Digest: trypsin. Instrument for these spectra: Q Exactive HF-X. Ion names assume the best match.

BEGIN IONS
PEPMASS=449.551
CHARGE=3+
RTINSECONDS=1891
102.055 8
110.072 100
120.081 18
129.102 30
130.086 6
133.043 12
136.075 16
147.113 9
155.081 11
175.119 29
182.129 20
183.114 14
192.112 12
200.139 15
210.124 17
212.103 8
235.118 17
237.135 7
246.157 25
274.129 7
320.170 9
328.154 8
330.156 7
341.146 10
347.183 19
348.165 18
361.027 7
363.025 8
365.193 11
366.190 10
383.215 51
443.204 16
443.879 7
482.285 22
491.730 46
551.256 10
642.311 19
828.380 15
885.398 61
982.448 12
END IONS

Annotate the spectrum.
y(1) +R (175.12); y(2) +A (246.16); y(3) +H (383.22); y(3)^2 (192.11); y(4) +V (482.29); y(5) +C[Carbamidomethyl] (642.31); y(7) +GE (828.38); y(8) +G (885.40); y(8)^2 (443.20); y(9) +P (982.45); y(9)^2 (491.73); y(9)^3 (328.15); b(3) +QVH (365.19); b(10)^2 (551.26); y(3)-NH3 (366.19); b(2)-H2O (210.12); b(3)-H2O (347.18); b(3)-NH3 (348.17); a(2) (200.14); precursor-NH3^3 (443.88); int. PG (155.08); int. PGG (212.10); int. HP (235.12); int. VH (237.14); int. PGGE (341.15); Imm-E (102.06); Imm-H (110.07); Imm-C(cam) (133.04)

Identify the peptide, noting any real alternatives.
QVHPGGEC[Carbamidomethyl]VHAR
Estimated confidence: 99%
Alternative assignments: none in contention